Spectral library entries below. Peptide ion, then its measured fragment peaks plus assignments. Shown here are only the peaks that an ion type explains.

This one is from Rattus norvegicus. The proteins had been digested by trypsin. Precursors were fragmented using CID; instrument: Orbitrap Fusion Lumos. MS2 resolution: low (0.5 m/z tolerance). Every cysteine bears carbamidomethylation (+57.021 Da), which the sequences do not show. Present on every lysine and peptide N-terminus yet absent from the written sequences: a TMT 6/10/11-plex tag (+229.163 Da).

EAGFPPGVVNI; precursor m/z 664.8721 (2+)
246.10	8	y2+
345.23	17	y3+
487.13	3	b3+
598.27	6	y6+
634.27	100	b4+
655.99	33	precursor-H2O++
695.38	83	y7+
696.33	6	y7+ M+1
731.29	7	b5+
842.30	3	y8+
885.40	2	b7+
970.56	2	y10+
984.53	54	b8+
985.63	3	b8+ M+1
1083.58	37	b9+
1084.69	2	b9+ M+1
Probability: 0.99

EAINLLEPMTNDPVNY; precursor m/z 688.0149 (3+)
296.11	19	y2+
385.86	41	b5++
442.44	100	b6++
492.27	16	y4+
506.95	86	b7++
543.34	7	b3+
657.38	33	b4+
658.40	8	b4+ M+1
770.46	51	b5+
771.45	17	b5+ M+1
786.19	11	b12++
822.38	7	y7+
883.64	40	b6+
884.50	28	b6+ M+1
932.22	7	b15-H2O++
941.29	18	b15++
1012.63	95	b7+
1013.60	42	b7+ M+1
1033.44	8	y9-NH3+
1050.45	88	y9+
1051.44	52	y9+ M+1
1179.47	12	y10+
1180.54	7	y10+ M+1
Probability: 0.99